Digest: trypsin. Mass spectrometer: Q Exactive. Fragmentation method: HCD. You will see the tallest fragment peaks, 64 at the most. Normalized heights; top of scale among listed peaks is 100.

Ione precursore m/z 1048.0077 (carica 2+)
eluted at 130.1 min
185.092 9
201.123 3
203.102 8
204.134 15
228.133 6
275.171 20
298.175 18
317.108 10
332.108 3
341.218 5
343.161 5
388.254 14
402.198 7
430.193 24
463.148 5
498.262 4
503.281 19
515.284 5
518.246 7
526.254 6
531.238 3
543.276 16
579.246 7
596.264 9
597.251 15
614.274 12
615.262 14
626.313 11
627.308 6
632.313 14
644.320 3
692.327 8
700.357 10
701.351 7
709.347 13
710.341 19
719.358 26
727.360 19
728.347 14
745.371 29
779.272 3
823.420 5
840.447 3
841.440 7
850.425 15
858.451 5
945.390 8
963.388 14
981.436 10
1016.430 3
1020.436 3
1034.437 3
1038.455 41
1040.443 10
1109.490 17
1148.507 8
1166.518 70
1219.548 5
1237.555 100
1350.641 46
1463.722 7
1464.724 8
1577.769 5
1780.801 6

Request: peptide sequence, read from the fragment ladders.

The neutral mass is 2094.001 Da for the 2+ precursor at m/z 1048.0077.

y ions, from the C-terminus, starting at water plus a proton (19.018):
y2 204.134: +185.116 = a gap (could be G + K, in either order)
y3 275.171: +71.037 = A
y4 388.254: +113.083 = L/I
y5 503.281: +115.027 = D
y7 719.358: +216.077 = a gap (could be C + L/I, or D + T, or E + S, in either order)
y9 981.436: +262.078 = a gap (could be D + F, or D + M(+15.99), or M + M, in either order)
y10 1038.455: +57.019 = G
y11 1109.490: +71.035 = A
y12 1166.518: +57.028 = G
y13 1237.555: +71.037 = A
y14 1350.641: +113.086 = L/I
y15 1463.722: +113.081 = L/I
y16 1577.769: +114.047 = N
Last y ion to whole peptide (MH+): 517.24 = an unresolved gap

From a start of one proton (1.007), the b ions read from the N-terminal end:
b2 203.102: +202.095 = a gap (could be A + M, or C + V, or T + T, in either order)
b 518.246: +315.144 = an unresolved gap
b 745.371: +227.125 = a gap (could be A + R, or L/I + N, or Q + V, in either order)
b 858.451: +113.080 = L/I

Sequence with mass gaps: [gap 202.095][gap 315.144]NLLAGAG[gap 262.078][gap 216.077]DLA[gap 185.116]. L is written for L/I.

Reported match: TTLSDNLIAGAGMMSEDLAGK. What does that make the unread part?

TT weighs 202.095, for the gap of 202.095.
LSD weighs 315.143, for the gap of 315.144.
MM weighs 262.081, for the gap of 262.078.
SE weighs 216.075, for the gap of 216.077.
GK weighs 185.116, for the gap of 185.116.
Its calculated mass is 2093.997 Da, and the precursor gives 2094.001.

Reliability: confident
Matched peaks:
ion	m/z
b(2)-H2O	185.092
int. LS	201.123
b(2)	203.102
y(2)	204.134
int. NL	228.133
y(3)	275.171
b(3)-H2O	298.175
int. SDN	317.108
int. SED	332.108
int. NLI	341.218
int. DNL	343.161
y(4)	388.254
int. LSDN	430.193
int. MSED	463.148
y(5)	503.281
b(5)	518.246
b(6)-H2O	614.274
b(6)-NH3	615.262
y(7)-H2O	701.351
y(7)	719.358
b(7)-H2O	727.360
b(7)-NH3	728.347
b(7)	745.371
b(8)-H2O	840.447
b(8)	858.451
y(9)	981.436
y(10)-H2O	1020.436
y(10)	1038.455
y(11)	1109.490
y(12)-H2O	1148.507
y(12)	1166.518
y(13)-H2O	1219.548
y(13)	1237.555
y(14)	1350.641
y(15)	1463.722
y(15) 13C	1464.724
y(16)	1577.769